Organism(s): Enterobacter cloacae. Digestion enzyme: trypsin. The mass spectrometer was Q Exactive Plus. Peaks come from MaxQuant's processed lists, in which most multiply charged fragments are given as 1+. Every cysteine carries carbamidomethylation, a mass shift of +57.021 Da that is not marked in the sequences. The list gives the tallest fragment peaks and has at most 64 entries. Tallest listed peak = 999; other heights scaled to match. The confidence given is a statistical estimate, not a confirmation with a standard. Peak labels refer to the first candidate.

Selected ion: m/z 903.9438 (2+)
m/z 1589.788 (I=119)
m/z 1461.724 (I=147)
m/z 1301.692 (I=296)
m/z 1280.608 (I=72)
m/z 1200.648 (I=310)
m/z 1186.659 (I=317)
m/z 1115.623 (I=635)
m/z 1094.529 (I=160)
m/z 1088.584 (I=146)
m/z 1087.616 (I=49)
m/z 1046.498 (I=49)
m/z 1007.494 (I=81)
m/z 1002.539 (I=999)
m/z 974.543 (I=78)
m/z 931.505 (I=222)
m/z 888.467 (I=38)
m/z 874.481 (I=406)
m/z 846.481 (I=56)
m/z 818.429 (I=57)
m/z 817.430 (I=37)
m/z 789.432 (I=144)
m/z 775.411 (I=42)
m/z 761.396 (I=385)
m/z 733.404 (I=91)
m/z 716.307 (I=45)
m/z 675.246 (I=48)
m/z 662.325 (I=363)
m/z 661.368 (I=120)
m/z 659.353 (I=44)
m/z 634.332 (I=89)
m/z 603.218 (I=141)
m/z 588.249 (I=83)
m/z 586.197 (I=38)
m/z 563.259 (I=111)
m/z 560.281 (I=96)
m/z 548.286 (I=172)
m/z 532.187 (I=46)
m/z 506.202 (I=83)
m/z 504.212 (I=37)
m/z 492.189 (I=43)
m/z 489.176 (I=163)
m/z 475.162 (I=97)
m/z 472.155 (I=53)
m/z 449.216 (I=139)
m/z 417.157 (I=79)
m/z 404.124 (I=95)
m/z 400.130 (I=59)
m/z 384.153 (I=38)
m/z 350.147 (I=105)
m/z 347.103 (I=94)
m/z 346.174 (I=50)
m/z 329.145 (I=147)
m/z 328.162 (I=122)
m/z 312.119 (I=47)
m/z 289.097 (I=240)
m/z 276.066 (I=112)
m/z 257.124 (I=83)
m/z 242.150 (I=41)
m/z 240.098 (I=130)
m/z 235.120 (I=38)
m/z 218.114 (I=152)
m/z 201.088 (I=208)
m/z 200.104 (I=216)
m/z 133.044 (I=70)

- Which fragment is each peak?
  1002.539 → b11
1115.623 → b12
874.481 → b9
761.396 → b8
662.325 → b7
1186.659 → b13
1301.692 → b14
289.097 → internal CQ
931.505 → b10
200.104 → y2-H2O
201.088 → y2-NH3
548.286 → internal PHDVV
489.176 → y4-NH3
218.114 → y2
329.145 → y3-NH3
1461.724 → b15
603.218 → y5-H2O
449.216 → internal VPHD
328.162 → y3-H2O
661.368 → internal PHDVVL
1589.788 → b16
276.066 → internal DC
563.259 → b6
350.147 → internal PHD
475.162 → internal ADCQ
404.124 → internal DCQ
347.103 → internal ADC
733.404 → a8
634.332 → a7
257.124 → internal QQ
506.202 → y4
417.157 → internal CQQ
974.543 → a11
133.044 → C(cam) immonium
846.481 → a9
346.174 → y3
1046.498 → y10
1087.616 → a12
675.246 → y6-NH3
532.187 → internal DCQQ
242.150 → internal LGA
235.120 → internal PH

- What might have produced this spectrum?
  GGVPHDVVLGAIADCQQA
Match confidence: confident
Next best: -

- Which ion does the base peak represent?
  m/z 1002.539 is assigned as b11, that is, the first 11 residues (GGVPHDVVLGA), charge 1+.

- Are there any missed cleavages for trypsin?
  Count: 0.

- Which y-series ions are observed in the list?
  y2, y3, y4 and y10.